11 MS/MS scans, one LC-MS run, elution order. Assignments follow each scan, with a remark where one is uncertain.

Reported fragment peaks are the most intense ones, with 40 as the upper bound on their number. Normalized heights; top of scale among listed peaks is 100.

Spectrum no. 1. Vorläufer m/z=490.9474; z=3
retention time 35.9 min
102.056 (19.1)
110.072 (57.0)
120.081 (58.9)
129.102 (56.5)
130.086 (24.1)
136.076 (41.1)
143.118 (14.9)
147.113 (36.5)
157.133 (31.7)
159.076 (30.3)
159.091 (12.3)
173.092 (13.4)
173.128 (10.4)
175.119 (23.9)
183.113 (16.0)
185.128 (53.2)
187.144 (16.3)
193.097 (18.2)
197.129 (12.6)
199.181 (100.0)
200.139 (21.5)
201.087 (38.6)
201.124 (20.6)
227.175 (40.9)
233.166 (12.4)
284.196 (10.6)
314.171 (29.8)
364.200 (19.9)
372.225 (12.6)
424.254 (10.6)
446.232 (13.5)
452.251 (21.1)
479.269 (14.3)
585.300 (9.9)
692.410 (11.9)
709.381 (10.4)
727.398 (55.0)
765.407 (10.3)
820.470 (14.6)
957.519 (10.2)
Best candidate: TLPSEKAVVTEPAK isolated at M+1
Confidence: long shot, 30%
Other contenders: another sequence or form, likely, 70%
What each peak is:
- imm(E), 102.056
- y1-18, 129.102
- y1-17, 130.086
- y1, 147.113
- a2, 187.144
- b2-18, 197.129
- y2-18, 200.139
- y2-17, 201.124
- a3, 284.196
- y6-17^2, 314.171
- b7^2, 364.200
- y7^2, 372.225
- b7-18, 709.381
- b7, 727.398

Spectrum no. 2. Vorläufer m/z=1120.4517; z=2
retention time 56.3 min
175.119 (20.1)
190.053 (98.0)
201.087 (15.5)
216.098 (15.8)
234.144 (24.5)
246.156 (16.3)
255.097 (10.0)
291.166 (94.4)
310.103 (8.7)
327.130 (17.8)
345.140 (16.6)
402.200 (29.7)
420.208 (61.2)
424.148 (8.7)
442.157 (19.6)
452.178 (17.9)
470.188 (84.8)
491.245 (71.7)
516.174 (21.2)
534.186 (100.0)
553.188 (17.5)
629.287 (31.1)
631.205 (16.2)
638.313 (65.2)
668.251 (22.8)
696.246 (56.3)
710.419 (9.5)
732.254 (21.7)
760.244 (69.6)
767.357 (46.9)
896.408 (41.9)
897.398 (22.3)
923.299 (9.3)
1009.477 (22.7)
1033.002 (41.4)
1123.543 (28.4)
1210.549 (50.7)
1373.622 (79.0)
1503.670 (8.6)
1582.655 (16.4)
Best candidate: TMEDM(+15.99)NEYSNIEEFAEGSK
Confidence: likely, 80%
Other contenders: TM(+15.99)EDMNEYSNIEEFAEGSK, long shot, 15%
The peaks do not settle the modification site.
What each peak is under the best match:
- internal-AE, 201.087
- y2, 234.144
- y3, 291.166
- internal-AEGS, 345.140
- y4-18, 402.200
- y4, 420.208
- y5, 491.245
- y6, 638.313
- y7, 767.357
- y9, 1009.477
- y11, 1210.549
- y12, 1373.622

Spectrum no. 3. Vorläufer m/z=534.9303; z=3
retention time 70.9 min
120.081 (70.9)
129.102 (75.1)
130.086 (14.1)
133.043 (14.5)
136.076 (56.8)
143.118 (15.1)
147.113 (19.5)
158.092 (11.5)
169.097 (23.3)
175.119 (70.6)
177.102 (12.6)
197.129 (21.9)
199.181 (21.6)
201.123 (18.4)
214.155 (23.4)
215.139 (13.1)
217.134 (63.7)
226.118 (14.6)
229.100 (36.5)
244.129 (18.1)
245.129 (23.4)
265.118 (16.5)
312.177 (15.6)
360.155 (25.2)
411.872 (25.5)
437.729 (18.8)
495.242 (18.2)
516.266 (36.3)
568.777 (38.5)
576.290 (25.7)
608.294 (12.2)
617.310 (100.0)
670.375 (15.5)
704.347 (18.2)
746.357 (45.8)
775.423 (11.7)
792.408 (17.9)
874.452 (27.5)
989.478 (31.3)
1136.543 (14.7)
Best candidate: none found

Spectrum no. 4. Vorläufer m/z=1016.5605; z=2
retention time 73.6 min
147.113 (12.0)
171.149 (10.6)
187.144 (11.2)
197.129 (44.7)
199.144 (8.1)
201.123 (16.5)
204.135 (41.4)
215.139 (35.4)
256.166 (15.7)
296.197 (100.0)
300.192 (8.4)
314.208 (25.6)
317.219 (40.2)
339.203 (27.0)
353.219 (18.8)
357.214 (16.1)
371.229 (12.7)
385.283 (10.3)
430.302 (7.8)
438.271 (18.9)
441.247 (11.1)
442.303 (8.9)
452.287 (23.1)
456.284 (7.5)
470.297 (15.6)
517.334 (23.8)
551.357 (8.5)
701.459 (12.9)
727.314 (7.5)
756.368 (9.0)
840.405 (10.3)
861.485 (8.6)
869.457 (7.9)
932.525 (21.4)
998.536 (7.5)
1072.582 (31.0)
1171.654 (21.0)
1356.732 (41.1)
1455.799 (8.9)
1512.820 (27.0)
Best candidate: no reliable match

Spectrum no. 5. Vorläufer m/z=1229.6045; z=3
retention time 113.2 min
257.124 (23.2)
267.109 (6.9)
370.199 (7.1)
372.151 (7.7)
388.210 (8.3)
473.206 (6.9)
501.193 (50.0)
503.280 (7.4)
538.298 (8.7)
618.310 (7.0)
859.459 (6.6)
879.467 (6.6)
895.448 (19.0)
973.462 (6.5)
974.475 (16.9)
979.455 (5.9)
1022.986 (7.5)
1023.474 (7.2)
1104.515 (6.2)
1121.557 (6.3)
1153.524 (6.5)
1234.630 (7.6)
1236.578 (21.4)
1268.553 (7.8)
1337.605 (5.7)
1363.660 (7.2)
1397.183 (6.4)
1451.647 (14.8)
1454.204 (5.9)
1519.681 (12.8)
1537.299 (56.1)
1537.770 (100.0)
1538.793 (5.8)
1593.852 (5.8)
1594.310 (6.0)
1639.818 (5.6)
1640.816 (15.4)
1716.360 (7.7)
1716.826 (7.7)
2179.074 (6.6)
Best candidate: IHHELNQFC(+57.02)SAHTLQEVYIELFDQIDENLK isolated at M+3
Confidence: very likely, 90%
Matched intensity: 23%; Bonds covered: 12 of 29; Residues whose order the peaks leave open: I1-H3, E4-A11, H12-E16, Q24-I25, E27-K30
What each peak is:
- b3-18, 370.199
- b3, 388.210
- y4, 503.280
- y5, 618.310
- y7, 859.459
- b16^2, 973.462
- y8, 974.475
- b17^2, 1022.986
- b18^2, 1104.515
- y9, 1121.557
- y10, 1234.630
- b11, 1337.605
- y11, 1363.660
- y13, 1639.818
- y13 M+1, 1640.816

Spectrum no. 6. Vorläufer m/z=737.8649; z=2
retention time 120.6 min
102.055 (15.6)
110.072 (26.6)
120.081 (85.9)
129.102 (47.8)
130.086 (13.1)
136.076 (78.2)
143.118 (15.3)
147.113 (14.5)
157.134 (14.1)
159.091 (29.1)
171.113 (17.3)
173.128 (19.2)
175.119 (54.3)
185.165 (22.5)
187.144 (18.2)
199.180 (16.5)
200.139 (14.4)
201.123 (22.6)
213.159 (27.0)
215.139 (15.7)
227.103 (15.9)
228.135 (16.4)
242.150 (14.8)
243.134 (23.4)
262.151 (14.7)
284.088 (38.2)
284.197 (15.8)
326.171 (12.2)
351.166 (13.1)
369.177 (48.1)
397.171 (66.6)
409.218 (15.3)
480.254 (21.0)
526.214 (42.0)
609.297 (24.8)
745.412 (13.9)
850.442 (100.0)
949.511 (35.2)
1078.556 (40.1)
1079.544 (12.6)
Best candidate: EN(-17.03)GLEVLQEAFSR
Confidence: likely, 70%
Other contenders: another sequence or form, long shot, 30%
What each peak is:
- a1, 102.055
- imm(F), 120.081
- internal-GL-28, 143.118
- internal-GL, 171.113
- y1, 175.119
- internal-VL-28, 185.165
- internal-VL, 213.159
- internal-LE-28, 215.139
- internal-LQ, 242.150
- internal-LE, 243.134
- y2, 262.151
- b3, 284.088
- a4, 369.177
- b4, 397.171
- y3, 409.218
- y4, 480.254
- b5, 526.214
- y5, 609.297
- y7, 850.442
- y8, 949.511
- y9, 1078.556

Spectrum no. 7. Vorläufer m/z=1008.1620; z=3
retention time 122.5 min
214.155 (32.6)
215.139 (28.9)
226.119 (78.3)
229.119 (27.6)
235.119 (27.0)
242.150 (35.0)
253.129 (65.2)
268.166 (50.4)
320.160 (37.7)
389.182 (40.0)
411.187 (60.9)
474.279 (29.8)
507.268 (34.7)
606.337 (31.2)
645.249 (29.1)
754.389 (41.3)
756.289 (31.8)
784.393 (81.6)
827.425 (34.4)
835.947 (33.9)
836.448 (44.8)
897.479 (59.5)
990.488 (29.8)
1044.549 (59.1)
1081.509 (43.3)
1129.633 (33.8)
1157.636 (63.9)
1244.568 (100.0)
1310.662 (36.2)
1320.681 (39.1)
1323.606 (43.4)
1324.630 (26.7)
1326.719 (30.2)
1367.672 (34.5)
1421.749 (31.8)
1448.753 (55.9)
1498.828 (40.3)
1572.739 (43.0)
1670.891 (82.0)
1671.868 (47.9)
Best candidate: DREAELLYFADVC(+57.02)AGPGGFSEYVLWR isolated at M+2
Confidence: toss-up, 60%
Other contenders: another sequence or form, toss-up, 40%
What each peak is:
- y3, 474.279
- b7, 827.425
- b8, 990.488
- y11, 1310.662
- b11, 1323.606
- y12, 1367.672

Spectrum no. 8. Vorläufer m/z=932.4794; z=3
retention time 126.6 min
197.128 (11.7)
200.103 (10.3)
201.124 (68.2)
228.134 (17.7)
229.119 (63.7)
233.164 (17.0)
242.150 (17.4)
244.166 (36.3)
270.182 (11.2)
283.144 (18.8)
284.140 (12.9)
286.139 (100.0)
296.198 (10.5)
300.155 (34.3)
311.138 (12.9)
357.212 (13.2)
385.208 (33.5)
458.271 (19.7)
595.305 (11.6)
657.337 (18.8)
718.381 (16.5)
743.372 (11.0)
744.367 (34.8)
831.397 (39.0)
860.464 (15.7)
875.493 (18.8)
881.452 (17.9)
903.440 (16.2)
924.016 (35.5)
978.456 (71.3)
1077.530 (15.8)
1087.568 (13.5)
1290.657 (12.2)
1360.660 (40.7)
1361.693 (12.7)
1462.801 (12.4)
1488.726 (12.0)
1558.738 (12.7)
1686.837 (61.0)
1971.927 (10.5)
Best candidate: DLGVLDVIFHPTQPWVFSSGAD(-18.01)GTVR
Confidence: long shot, 25%
Other contenders: DLGVLDVIFHPTQPWVFSSGADGT(-18.01)VR, long shot, 10%; another sequence or form, likely, 65%
The peaks do not settle the modification site.
What each peak is under the best match:
- a2, 201.124
- b2, 229.119
- internal-LGV, 270.182
- internal-PW, 284.140
- b3, 286.139
- a4, 357.212
- b4, 385.208
- b6-18, 595.305
- y7, 657.337
- b13^2, 718.381
- y8, 744.367
- y9, 831.397
- y17-18^2, 903.440
- y10, 978.456
- y11, 1077.530
- y13, 1360.660
- y14, 1488.726
- y16, 1686.837

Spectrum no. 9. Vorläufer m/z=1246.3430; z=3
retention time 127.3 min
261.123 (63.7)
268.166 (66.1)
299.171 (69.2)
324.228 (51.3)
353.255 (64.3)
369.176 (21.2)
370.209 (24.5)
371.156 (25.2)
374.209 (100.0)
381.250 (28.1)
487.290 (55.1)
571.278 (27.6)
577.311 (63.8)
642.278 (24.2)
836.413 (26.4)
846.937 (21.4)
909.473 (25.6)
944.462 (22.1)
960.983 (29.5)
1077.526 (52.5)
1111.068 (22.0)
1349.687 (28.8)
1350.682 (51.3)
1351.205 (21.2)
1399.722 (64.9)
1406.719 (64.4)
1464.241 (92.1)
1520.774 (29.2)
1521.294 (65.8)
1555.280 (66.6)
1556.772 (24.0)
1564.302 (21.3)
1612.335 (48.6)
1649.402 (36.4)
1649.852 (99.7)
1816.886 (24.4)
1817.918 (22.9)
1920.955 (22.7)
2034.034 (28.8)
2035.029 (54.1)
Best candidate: NLAAPIRPIEESDQGTEVIWLTQHVELSLGPLLP isolated at M+1
Confidence: very likely, 90%
Matched intensity: 45%; Bonds covered: 10 of 33; Residues whose order the peaks leave open: N1-A3, P5-D13, Q14-T16, E17-V18, W20-V25, L29-P34
What each peak is:
- internal-LGP, 268.166
- b3, 299.171
- y3-18, 324.228
- b4, 370.209
- internal-LGPL, 381.250
- b16^2, 846.937
- b18^2, 960.983
- b25^2, 1399.722
- b13, 1406.719
- b26^2, 1464.241
- b27^2, 1520.774
- b28-18^2, 1555.280
- b28^2, 1564.302
- b29-17^2, 1612.335
- b18, 1920.955
- b19, 2034.034
- b19 M+1, 2035.029

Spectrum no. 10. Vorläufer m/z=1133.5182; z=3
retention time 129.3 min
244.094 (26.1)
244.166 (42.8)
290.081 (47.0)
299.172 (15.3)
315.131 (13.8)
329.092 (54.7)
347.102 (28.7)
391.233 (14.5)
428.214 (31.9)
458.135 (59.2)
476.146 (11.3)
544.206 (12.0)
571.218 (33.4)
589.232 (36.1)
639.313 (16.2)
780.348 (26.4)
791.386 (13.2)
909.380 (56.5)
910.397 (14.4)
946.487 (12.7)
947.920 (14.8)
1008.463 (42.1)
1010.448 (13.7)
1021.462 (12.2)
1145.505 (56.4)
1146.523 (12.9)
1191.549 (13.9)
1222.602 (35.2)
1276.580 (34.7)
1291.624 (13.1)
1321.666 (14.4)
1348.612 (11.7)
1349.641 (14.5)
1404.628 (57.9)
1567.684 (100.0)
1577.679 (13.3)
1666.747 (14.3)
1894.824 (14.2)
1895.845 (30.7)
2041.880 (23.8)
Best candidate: EGC(+57.02)ELINEALNLFNNVYGAMHVETC(+57.02)AC(+57.02)LR isolated at M+1
Confidence: very likely, 90%
Other contenders: EGC(+57.02)ELIN(+0.98)EALNLFNNVYGAMHVETC(+57.02)AC(+57.02)LR, long shot, 5%
A deamidated peptide is hard to tell from a heavier isotope of the unmodified one.
Matched intensity: 77%; Bonds covered: 16 of 28; Residues whose order the peaks leave open: E1-C3, E8-A9, L10-L12, G18-A19, T24-R29
What each peak is under the best match:
- internal-NE, 244.094
- internal-C(+57.02)E, 290.081
- internal-ALN, 299.172
- internal-NEA, 315.131
- b3-18, 329.092
- b3, 347.102
- internal-INEA, 428.214
- b4-18, 458.135
- b4, 476.146
- b5-18, 571.218
- b5, 589.232
- y6, 780.348
- y7, 909.380
- y16^2, 947.920
- y8, 1008.463
- y17^2, 1021.462
- y9, 1145.505
- y20^2, 1191.549
- y10, 1276.580
- y22^2, 1291.624
- y23^2, 1348.612
- y12, 1404.628
- y13, 1567.684
- y14, 1666.747
- y16, 1894.824
- y17, 2041.880

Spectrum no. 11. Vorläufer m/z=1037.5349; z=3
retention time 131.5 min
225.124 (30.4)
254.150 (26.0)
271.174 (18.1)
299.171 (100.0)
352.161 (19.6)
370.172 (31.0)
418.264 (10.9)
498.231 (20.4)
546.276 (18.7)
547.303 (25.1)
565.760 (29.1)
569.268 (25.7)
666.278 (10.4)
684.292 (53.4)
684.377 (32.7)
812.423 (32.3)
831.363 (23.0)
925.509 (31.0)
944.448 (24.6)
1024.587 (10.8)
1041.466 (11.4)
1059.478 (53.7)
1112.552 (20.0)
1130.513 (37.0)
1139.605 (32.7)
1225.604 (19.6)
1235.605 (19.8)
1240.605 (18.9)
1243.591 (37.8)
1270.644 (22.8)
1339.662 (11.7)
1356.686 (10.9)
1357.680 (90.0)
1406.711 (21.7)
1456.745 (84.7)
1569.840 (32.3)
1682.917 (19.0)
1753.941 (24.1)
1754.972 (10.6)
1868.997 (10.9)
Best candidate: (+57.02)-IQPGSQQADFLDALIVSMDVIQHETIGK
Confidence: likely, 70%
Other contenders: another sequence or form, long shot, 30%
What each peak is:
- a2, 271.174
- b2, 299.171
- internal-QPGS, 370.172
- y4, 418.264
- internal-PGSQQ, 498.231
- y5, 547.303
- internal-PGSQQA, 569.268
- y6, 684.377
- y7, 812.423
- y8, 925.509
- y9, 1024.587
- y10, 1139.605
- y11, 1270.644
- y12-18, 1339.662
- y12, 1357.680
- y26^2, 1406.711
- y13, 1456.745
- y14, 1569.840
- y15, 1682.917
- y17, 1868.997

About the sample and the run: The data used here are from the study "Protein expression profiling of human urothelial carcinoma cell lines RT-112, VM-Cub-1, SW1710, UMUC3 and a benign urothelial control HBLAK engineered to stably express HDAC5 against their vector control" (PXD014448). Sampled organism(s): Homo sapiens. Cells lysed in urea/thiourea/CHAPS buffer, proteins stacked in acrylamide gel, in-gel trypsin digestion; label-free LC-MS on Ultimate 3000 RSLC with 2 h gradient and Q Exactive Plus, data-dependent top10; MaxQuant LFQ. Sample conditions: strain: UM-UC-3; material: cultured cells; genotype: empty vector control; health: urothelial carcinoma; medium: DMEM GlutaMAX with 10% fetal calf serum. Peptides were generated by digestion with trypsin. Tandem mass spectra were obtained by HCD.